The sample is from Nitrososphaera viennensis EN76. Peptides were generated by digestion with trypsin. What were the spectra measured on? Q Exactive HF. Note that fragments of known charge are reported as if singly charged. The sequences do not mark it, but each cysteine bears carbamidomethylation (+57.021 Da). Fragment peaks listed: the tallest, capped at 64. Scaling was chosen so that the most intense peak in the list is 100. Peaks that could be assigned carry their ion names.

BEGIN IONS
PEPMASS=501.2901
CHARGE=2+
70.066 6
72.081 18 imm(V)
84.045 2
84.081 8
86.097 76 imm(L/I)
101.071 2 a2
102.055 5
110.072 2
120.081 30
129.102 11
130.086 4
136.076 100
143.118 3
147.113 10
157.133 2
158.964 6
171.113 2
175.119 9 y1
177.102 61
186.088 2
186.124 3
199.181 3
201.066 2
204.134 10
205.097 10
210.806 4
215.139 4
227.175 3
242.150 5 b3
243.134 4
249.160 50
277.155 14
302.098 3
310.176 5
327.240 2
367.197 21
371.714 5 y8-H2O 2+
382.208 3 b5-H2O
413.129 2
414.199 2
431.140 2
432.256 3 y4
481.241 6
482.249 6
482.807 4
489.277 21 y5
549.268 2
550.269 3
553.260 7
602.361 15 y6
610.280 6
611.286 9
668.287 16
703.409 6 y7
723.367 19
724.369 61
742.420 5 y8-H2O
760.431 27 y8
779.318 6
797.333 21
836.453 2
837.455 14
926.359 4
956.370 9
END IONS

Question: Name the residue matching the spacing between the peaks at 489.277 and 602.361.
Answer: Here the gap is 113.084, a match for leucine or isoleucine (L/I) with its residue mass of 113.084.

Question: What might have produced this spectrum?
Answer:
  AGLGTLGSVAR	99%